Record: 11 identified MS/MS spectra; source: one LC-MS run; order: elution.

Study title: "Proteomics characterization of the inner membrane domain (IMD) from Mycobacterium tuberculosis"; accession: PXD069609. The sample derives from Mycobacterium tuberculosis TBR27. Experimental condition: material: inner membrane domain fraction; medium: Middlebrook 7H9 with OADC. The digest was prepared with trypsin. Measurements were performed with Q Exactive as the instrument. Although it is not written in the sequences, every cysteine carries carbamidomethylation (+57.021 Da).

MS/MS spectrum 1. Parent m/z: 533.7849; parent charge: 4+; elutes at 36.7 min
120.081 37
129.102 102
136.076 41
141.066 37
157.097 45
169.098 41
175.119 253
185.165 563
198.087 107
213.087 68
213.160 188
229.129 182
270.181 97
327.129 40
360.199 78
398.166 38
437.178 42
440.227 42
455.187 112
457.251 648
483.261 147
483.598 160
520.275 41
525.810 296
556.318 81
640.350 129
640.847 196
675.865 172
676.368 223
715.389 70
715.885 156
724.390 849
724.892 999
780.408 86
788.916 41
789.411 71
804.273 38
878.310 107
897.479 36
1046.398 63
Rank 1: IVGAGGTEPAGGDHAEVVALRR
Estimated confidence: good
Next best: nothing close
Monoisotopic mass: 2131.1134 Da | Cleavages seen: 8 of 21 | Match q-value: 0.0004
Explained peaks:
724.892 → y(14)++ M+1
724.390 → y(14)++
185.165 → a(2)
525.810 → y(9)++
175.119 → y(1)
676.368 → y(13)++ M+1
640.847 → y(12)++ M+1
213.160 → b(2)
675.865 → y(13)++
483.598 → y(14)+++ M+1
715.885 → y(14)-NH3++
483.261 → y(14)+++
640.350 → y(12)++
129.102 → int. VG-CO
270.181 → b(3)
780.408 → y(15)-NH3++
556.318 → b(7)
789.411 → y(15)++ M+1
715.389 → y(14)-H2O++
157.097 → int. VG
169.098 → int. PA
788.916 → y(15)++
398.166 → int. PAGGD

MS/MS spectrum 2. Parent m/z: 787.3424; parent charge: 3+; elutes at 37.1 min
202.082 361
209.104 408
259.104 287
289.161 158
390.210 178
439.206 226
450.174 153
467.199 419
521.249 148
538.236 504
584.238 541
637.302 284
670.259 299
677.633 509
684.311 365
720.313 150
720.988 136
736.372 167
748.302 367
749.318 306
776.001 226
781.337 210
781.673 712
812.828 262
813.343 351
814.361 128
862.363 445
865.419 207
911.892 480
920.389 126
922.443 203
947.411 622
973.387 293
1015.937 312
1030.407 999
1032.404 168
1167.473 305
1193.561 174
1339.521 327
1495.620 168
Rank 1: NSGAHAVVEGVGDHGCEYMTGGR
Estimated confidence: firm
Next best: nothing close
Monoisotopic mass: 2359.0070 Da | Cleavages seen: 19 of 22 | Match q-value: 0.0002
Explained peaks:
1030.407 → y(9)
781.673 → precursor-NH3+++
947.411 → y(18)++
584.238 → y(10)++
538.236 → b(6)
911.892 → y(17)++
862.363 → y(16)++
467.199 → b(5)
209.104 → int. AH
748.302 → y(14)++
684.311 → y(6)
202.082 → b(2)
813.343 → y(7)
1339.521 → y(12)
1015.937 → y(19)++
749.318 → y(22)+++
1167.473 → y(10)
670.259 → y(12)++
973.387 → y(8)
259.104 → b(3)
637.302 → b(7)
812.828 → y(15)++
439.206 → a(5)
781.337 → precursor-H2O+++
865.419 → b(9)
922.443 → b(10)
390.210 → y(4)
1193.561 → b(13)
1495.620 → y(14)
736.372 → b(8)
289.161 → y(3)
450.174 → b(5)-NH3
720.313 → y(21)+++
521.249 → y(5)
920.389 → b(18)++

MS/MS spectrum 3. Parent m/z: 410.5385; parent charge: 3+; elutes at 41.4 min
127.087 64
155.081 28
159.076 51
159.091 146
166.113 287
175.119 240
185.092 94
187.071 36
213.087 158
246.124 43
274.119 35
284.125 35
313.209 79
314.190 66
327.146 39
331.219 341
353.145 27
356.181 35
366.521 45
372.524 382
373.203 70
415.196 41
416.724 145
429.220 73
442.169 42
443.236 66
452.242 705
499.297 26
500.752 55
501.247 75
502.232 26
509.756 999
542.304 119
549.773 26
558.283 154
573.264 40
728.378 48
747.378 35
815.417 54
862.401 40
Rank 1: GGPDASWLDRR
Estimated confidence: firm
Next best: nothing close
Monoisotopic mass: 1228.5949 Da | Cleavages seen: 6 of 10 | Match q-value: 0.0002
Explained peaks:
509.756 → y(8)++
452.242 → y(7)++
372.524 → y(9)+++
331.219 → y(2)
166.113 → y(2)++
175.119 → y(1)
213.087 → int. PD
558.283 → y(9)++
159.091 → imm. W
416.724 → y(6)++
542.304 → y(4)-NH3
185.092 → int. PD-CO
313.209 → y(2)-H2O
501.247 → y(8)-NH3++
429.220 → y(3)-NH3
314.190 → y(2)-NH3
443.236 → y(7)-H2O++
127.087 → int. GP-CO
500.752 → y(8)-H2O++
815.417 → y(6)-NH3
159.076 → int. AS
728.378 → y(5)-NH3
246.124 → int. SW-CO
415.196 → int. WLD
187.071 → int. DA
274.119 → int. SW
284.125 → int. PDA
155.081 → int. GP
502.232 → int. SWLD
549.773 → y(9)-NH3++

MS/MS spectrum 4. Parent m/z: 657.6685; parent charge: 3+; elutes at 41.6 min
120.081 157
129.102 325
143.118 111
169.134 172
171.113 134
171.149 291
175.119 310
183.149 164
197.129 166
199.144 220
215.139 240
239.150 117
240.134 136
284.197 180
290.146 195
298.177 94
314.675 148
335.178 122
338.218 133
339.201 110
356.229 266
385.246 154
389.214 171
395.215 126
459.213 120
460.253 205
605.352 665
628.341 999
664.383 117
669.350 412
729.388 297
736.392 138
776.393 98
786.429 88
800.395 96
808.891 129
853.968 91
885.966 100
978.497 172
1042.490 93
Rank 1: KQVPVTFEGGQMPIHM[+15.9949]R
Estimated confidence: good
Next best: nothing close
Monoisotopic mass: 1969.9866 Da | Cleavages seen: 6 of 16 | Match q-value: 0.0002
Explained peaks:
605.352 → y(5)-CH4SO
669.350 → y(5)
175.119 → y(1)
356.229 → b(3)
978.497 → y(9)-CH4SO
120.081 → b(2)-H2O++
736.392 → y(6)-CH4SO
240.134 → b(2)-NH3
338.218 → b(3)-H2O
395.215 → y(3)-CH4SO
335.178 → y(5)++
459.213 → y(3)
239.150 → b(2)-H2O
339.201 → b(3)-NH3
800.395 → y(6)
298.177 → int. PVT
1042.490 → y(9)

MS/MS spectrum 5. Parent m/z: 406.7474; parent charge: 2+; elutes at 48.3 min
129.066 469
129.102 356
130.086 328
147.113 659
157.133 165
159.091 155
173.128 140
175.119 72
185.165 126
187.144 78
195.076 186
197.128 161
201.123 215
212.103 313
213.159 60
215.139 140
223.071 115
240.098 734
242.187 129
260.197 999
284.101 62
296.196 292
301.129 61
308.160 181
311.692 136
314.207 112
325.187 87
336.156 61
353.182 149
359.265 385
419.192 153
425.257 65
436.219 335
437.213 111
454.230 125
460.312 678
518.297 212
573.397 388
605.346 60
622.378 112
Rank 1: [-17.0265]-QQLTVLK
Estimated confidence: firm
Next best: nothing close
Monoisotopic mass: 811.4804 Da | Cleavages seen: 5 of 6 | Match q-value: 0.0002
Explained peaks:
260.197 → y(2)
240.098 → b(2)
460.312 → y(4)
147.113 → y(1)
573.397 → y(5)
359.265 → y(3)
129.102 → y(1)-H2O
436.219 → b(4)-H2O
130.086 → y(1)-NH3
212.103 → a(2)
296.196 → int. LTV-H2O
201.123 → int. TV
197.128 → int. LT-H2O
353.182 → b(3)
173.128 → int. TV-CO
215.139 → int. LT
242.187 → y(2)-H2O
185.165 → int. VL-CO
454.230 → b(4)
223.071 → b(2)-NH3
314.207 → int. LTV
325.187 → a(3)
187.144 → int. LT-CO
336.156 → b(3)-NH3
213.159 → int. VL

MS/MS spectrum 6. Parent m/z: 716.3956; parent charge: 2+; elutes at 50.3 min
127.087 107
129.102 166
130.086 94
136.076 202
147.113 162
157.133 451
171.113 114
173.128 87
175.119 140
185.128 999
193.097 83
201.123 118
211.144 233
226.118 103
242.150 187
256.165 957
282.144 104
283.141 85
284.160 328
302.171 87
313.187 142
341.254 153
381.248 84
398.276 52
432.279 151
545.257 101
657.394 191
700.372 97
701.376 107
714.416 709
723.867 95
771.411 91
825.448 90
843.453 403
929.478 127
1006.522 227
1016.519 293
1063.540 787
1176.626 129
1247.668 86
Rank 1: LAALGYEGPQTALK
Estimated confidence: firm
Next best: nothing close
Monoisotopic mass: 1430.7769 Da | Cleavages seen: 9 of 13 | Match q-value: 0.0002
Explained peaks:
185.128 → b(2)
256.165 → b(3)
1063.540 → y(10)
714.416 → y(7)
157.133 → a(2)
843.453 → y(8)
1006.522 → y(9)
136.076 → imm. Y
657.394 → y(6)
242.150 → int. ALG
129.102 → y(1)-H2O
147.113 → y(1)
432.279 → y(4)
313.187 → int. AALG
1176.626 → y(11)
171.113 → int. LG
226.118 → int. PQ
700.372 → b(7)-H2O
130.086 → y(1)-NH3
825.448 → y(8)-H2O
1247.668 → y(12)
283.141 → int. GPQ

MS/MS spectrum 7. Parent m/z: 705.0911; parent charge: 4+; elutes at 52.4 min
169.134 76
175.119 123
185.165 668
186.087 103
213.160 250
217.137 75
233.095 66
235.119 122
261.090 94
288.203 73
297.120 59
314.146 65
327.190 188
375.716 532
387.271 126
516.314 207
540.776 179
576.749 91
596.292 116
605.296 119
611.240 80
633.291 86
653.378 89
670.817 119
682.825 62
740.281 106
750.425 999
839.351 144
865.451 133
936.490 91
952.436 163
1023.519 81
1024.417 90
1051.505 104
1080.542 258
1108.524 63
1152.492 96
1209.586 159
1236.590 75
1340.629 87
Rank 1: VLSDGDHVEVGQQLMEGSADPHEVLR
Estimated confidence: firm
Next best: nothing close
Monoisotopic mass: 2816.3399 Da | Cleavages seen: 18 of 25 | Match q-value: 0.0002
Explained peaks:
750.425 → y(6)
185.165 → a(2)
375.716 → y(6)++
1080.542 → y(10)
213.160 → b(2)
516.314 → y(4)
327.190 → y(5)++
540.776 → y(10)++
952.436 → b(9)
1209.586 → y(11)
865.451 → y(7)
387.271 → y(3)
175.119 → y(1)
235.119 → int. PH
670.817 → y(12)++
605.296 → y(11)++
596.292 → y(11)-H2O++
1051.505 → b(10)
186.087 → int. GQ
261.090 → int. ME
936.490 → y(8)
653.378 → y(5)
1340.629 → y(12)
1023.519 → y(9)
1236.590 → b(12)
288.203 → y(2)
233.095 → int. ME-CO
314.146 → int. GQQ
1108.524 → b(11)
682.825 → b(13)++

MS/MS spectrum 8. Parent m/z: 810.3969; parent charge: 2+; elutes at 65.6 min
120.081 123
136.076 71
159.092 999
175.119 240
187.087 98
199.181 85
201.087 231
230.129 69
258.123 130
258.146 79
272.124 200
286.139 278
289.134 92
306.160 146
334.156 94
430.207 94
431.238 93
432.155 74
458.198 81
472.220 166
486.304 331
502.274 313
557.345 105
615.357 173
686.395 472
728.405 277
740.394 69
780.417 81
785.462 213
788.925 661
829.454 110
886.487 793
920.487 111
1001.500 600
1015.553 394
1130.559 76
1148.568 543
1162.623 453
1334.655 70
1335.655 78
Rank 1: DGLWFDGTGNAPLTR
Estimated confidence: firm
Next best: nothing close
Monoisotopic mass: 1618.7740 Da | Cleavages seen: 8 of 14 | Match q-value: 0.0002
Explained peaks:
159.092 → imm. W
1001.500 → y(10)
1148.568 → y(11)
486.304 → y(4)
286.139 → b(3)
728.405 → y(7)
175.119 → y(1)
472.220 → b(4)
306.160 → int. WF-CO
120.081 → imm. F
829.454 → y(8)
557.345 → y(5)
334.156 → int. WF
258.146 → a(3)
1335.655 → y(12) M+1
1130.559 → y(11)-H2O
1334.655 → y(12)

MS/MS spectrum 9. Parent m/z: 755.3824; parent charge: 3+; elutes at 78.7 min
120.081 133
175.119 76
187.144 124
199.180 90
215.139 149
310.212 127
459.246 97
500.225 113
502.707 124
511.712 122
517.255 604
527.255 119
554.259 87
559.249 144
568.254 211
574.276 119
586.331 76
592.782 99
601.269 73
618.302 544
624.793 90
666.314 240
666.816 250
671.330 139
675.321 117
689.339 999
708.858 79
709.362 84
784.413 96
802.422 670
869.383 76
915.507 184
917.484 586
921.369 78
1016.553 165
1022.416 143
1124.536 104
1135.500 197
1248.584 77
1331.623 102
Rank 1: FCCRPEATLLTLIATPMGGR
Estimated confidence: firm
Next best: nothing close
Monoisotopic mass: 2263.1276 Da | Cleavages seen: 10 of 19 | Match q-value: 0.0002
Explained peaks:
689.339 → y(7)
802.422 → y(8)
517.255 → y(5)
618.302 → y(6)
666.816 → b(11)-H2O++ M+1
666.314 → b(11)-H2O++
568.254 → b(9)++
1135.500 → b(9)
915.507 → y(9)
1016.553 → y(10)
215.139 → int. TL
559.249 → b(9)-H2O++
1022.416 → b(8)
671.330 → y(7)-H2O
120.081 → imm. F
187.144 → int. TL-CO
502.707 → b(8)-H2O++
511.712 → b(8)++
675.321 → b(11)++
500.225 → y(5)-NH3
1331.623 → b(11)-H2O
784.413 → y(8)-H2O
624.793 → b(10)++
921.369 → b(7)
1248.584 → b(10)
175.119 → y(1)
601.269 → y(6)-NH3

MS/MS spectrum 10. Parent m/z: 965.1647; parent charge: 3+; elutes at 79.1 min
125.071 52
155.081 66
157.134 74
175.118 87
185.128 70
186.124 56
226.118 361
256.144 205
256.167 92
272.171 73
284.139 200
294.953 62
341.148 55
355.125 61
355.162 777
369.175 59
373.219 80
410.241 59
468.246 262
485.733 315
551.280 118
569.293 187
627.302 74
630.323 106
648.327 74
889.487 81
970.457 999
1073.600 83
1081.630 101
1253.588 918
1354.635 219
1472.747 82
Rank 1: LAAIETNLFVPQEITPWPGADQETPR
Estimated confidence: good
Next best: nothing close
Monoisotopic mass: 2892.4658 Da | Cleavages seen: 9 of 25 | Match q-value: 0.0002
Explained peaks:
970.457 → y(9)
1253.588 → y(11)
355.162 → int. PQE
226.118 → int. PQ
485.733 → y(9)++
468.246 → int. PQEI
1354.635 → y(12)
256.144 → int. PW-CO
284.139 → int. PW
569.293 → int. PQEIT
630.323 → y(5)
256.167 → b(3)
175.118 → y(1)
373.219 → y(3)
627.302 → y(11)++
157.134 → a(2)
272.171 → y(2)
185.128 → b(2)
155.081 → int. PG
341.148 → int. PGAD

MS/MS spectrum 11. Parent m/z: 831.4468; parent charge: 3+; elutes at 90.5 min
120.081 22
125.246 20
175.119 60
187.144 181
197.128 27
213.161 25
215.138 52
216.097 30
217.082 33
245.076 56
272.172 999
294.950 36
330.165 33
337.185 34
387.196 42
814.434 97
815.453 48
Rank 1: TIDEPGLSPVLVATDGLSQLVDPR
Estimated confidence: good
Next best: nothing close
Monoisotopic mass: 2491.3170 Da | Cleavages seen: 6 of 23 | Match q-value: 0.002
Explained peaks:
272.172 → y(2)
187.144 → a(2)
814.434 → y(7)
175.119 → y(1)
245.076 → int. DE
215.138 → b(2)
387.196 → y(3)
330.165 → b(3)
217.082 → int. TD
216.097 → int. SQ
197.128 → b(2)-H2O
213.161 → int. VL